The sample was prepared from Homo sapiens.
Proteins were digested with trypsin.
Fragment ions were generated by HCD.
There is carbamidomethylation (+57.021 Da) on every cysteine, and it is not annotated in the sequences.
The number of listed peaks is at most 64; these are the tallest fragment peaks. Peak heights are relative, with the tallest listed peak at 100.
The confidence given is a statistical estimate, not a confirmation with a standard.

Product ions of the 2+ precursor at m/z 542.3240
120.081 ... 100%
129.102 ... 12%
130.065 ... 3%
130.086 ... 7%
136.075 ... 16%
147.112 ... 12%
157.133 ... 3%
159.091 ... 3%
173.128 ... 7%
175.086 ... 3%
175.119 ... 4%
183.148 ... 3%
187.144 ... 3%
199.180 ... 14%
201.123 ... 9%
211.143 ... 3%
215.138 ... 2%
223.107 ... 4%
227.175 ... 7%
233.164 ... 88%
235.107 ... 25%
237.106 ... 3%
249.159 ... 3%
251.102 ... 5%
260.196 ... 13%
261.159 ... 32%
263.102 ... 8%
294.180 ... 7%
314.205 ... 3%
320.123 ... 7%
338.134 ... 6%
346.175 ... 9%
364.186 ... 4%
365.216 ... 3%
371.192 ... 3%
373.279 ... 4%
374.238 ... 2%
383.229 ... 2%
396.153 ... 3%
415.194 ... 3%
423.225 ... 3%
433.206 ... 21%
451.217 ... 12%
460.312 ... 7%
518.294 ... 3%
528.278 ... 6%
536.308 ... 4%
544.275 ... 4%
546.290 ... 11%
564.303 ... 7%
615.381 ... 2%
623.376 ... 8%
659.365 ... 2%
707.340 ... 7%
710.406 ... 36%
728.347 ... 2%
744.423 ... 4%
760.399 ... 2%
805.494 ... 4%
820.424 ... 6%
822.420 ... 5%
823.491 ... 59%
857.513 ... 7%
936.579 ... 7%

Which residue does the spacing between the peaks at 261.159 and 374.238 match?
The gap amounts to 113.079; the matching residue is leucine or isoleucine (L/I) at residue mass 113.084.

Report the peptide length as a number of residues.
9 residues long.

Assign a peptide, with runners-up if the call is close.
FLLSYSIIK (secure, 99%)

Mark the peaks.
120.081 imm(F)
233.164 a2
823.491 y7
710.406 y6
261.159 b2
136.075 imm(Y)
199.180 int(LL-CO)
260.196 y2
147.112 y1
129.102 y1-H2O
451.217 int(LSYS)
346.175 int(LSY-H2O)
201.123 int(LS)
623.376 y5
130.086 y1-NH3
460.312 y4
227.175 int(LL)
320.123 int(SYS-H2O)
936.579 y8
173.128 int(LS-CO)
338.134 int(SYS)
251.102 int(SY)
364.186 int(LSY)
223.107 int(SY-CO)
373.279 y3
314.205 int(LLS)
374.238 b3

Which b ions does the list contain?
b2 and b3.

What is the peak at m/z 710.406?
mz=710.406; ion=y6; description=the last 6 residues (SYSIIK), charge 1+

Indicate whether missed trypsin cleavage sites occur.
No, none.

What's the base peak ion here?
m/z 120.081 is assigned as imm(F), that is, the immonium ion of phenylalanine.